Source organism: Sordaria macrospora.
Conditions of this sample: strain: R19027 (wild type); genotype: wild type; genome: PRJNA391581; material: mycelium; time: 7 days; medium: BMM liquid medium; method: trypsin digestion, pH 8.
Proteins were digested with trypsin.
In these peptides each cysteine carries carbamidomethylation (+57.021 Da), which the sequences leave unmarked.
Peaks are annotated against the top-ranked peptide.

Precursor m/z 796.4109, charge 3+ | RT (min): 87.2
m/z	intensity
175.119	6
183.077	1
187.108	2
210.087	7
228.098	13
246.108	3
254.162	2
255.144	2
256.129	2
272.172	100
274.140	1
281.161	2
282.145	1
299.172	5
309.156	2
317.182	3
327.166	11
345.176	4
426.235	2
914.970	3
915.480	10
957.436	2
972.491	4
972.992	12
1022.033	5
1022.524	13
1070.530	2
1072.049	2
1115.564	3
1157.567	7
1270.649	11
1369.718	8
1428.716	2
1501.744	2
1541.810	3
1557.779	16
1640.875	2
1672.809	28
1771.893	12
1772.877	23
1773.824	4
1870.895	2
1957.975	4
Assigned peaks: 175.12 y1 +R, 272.17 y2 +P, 1428.72 y13, 1541.81 y14 +L, 1640.88 y15 +V, 1771.89 y16 +M, 914.97 y17 2+ +G, 972.49 y18 2+ +D, 1022.03 y19 2+ +V, 246.11 b3 +ASS, 345.18 b4 +V, 254.16 y2-H2O, 255.14 y2-NH3, 228.10 b3-H2O, 327.17 b4-H2O, 426.24 b5-H2O, 317.18 a4, 187.11 int. SV, 256.13 int. SSV-H2O, 274.14 int. SSV
Peptide call: ASSVVDGMVLSLSGLWGGQRDPR
Reliability: high
Formula: C102H167N31O33S | Precursor error: +1.9 ppm | Intensity explained: 52% | Bonds covered: 10 of 22 | Source protein: NAD(P)-binding domain-containing protein (SMACR_05872, A0A8S8ZKC5) | Position in protein: 179-201 | Observed mass: 2386.211 Da